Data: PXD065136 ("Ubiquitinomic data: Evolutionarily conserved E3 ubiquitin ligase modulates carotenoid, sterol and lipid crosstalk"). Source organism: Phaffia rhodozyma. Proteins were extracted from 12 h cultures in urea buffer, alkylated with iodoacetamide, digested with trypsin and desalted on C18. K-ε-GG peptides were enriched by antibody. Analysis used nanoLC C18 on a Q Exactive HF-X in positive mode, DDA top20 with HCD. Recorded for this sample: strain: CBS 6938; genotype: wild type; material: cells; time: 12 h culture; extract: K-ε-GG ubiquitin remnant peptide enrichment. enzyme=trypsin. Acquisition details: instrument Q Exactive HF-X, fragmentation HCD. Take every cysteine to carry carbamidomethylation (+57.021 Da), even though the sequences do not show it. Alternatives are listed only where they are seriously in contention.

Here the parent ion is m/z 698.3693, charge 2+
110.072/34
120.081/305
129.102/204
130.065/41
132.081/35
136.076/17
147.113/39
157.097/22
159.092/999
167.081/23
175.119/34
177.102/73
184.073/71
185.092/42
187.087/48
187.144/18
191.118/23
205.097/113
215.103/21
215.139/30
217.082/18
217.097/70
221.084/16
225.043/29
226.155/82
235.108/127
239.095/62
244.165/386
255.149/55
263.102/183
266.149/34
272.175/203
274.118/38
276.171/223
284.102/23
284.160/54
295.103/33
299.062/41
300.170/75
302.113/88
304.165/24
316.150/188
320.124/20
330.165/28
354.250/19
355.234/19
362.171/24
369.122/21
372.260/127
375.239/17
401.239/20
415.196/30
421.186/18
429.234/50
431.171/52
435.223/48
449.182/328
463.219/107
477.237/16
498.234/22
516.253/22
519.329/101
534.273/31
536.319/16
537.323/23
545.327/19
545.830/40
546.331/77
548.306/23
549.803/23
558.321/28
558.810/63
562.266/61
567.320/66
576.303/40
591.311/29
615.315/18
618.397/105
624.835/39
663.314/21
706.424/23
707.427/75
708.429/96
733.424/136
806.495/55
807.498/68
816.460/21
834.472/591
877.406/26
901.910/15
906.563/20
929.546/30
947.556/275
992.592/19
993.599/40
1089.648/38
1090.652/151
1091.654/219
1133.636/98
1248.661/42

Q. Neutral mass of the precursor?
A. 1394.724 Da, where the mass equals 2 times (m/z − 1.00728).

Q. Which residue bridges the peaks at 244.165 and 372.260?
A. Between the peaks lies a gap of 128.095, matching lysine (K), for which the residue mass is 128.095.

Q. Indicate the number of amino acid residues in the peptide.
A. Peptide length = 11 residues.

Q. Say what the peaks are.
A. 120.081 [imm(F)], 129.102 [y1-H2O], 147.113 [y1], 159.092 [imm(W)], 187.144 [int LT-CO], 215.103 [int DV], 215.139 [int LT], 217.082 [int TD], 226.155 [y2-H2O], 235.108 [a2], 244.165 [y2], 263.102 [b2], 272.175 [int WL-CO], 274.118 [int DW-CO], 276.171 [int FK], 300.170 [int WL], 302.113 [int DW], 316.150 [int TDV], 330.165 [int LTD], 354.250 [y3-H2O], 355.234 [y3-NH3], 362.171 [int DVF], 372.260 [y3], 375.239 [int VFK], 415.196 [int DWL], 421.186 [a3], 429.234 [int LTDV], 431.171 [b3-H2O], 449.182 [b3], 463.219 [int TDVF], 519.329 [y4], 534.273 [a4], 558.321 [y9-H2O++], 558.810 [y9-NH3++], 562.266 [b4], 567.320 [y9++], 618.397 [y5], 624.835 [y10++], 663.314 [b5], 733.424 [y6], 816.460 [y7-H2O], 834.472 [y7], 877.406 [b7], 929.546 [y8-H2O], 947.556 [y8], 1133.636 [y9], 1248.661 [y10]

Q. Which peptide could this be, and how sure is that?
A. FDWLTDVFKPK, 99%

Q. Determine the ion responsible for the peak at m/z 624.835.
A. It is y10++ at m/z 624.835: the last 10 residues (DWLTDVFKPK), charge 2+.

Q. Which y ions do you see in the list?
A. y1, y2, y3, y4, y5, y6, y7, y8, y9 and y10.